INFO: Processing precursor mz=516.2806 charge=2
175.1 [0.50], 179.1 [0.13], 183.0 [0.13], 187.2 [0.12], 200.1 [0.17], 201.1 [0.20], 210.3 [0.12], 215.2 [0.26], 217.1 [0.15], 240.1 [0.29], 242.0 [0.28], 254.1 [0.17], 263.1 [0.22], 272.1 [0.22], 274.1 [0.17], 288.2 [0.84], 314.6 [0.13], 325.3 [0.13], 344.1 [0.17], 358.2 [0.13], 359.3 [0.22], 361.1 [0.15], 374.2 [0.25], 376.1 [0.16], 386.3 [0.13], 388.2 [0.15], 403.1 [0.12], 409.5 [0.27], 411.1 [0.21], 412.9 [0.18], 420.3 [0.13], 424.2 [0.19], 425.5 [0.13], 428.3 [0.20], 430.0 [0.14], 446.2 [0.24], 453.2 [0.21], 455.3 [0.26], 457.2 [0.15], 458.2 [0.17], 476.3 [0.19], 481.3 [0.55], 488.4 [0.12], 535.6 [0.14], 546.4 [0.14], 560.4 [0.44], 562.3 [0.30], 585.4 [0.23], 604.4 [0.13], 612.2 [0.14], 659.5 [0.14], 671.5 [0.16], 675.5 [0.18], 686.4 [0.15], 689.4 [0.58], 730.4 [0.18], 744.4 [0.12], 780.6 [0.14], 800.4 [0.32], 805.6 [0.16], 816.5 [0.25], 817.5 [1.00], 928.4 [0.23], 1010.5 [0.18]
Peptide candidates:
  LTQENSALR - near certain, 99%
Precursor error: +5.7 ppm; Intensity explained: 35%; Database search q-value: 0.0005
Matched peaks: 175.1 (y1), 187.2 (a2), 215.2 (b2), 288.2 (y2), 325.3 (b3-18), 359.3 (y3), 428.3 (y4-18), 446.2 (y4), 560.4 (y5), 689.4 (y6), 744.4 (b7), 800.4 (y7-17), 817.5 (y7)

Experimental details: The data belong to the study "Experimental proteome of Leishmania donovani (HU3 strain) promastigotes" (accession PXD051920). Derived from Leishmania donovani. Deep proteome profiling of Leishmania donovani HU3 promastigotes used for proteogenomic re-annotation of the genome, including new protein-coding genes, N-terminal extensions and post-translational modifications. A single cultured sample was digested by different procedures (S-Trap or in-gel, trypsin or chymotrypsin) and analysed by LC-MS/MS; there are no experimental groups. Recorded for this sample: strain: HU3; material: promastigote cells; time: mid-logarithmic growth phase; medium: RPMI with 10% fetal bovine serum and hemin. The peptides come from proteins digested with trypsin. Instrument used: LTQ Orbitrap Velos. Fragment tolerance: 0.5 m/z.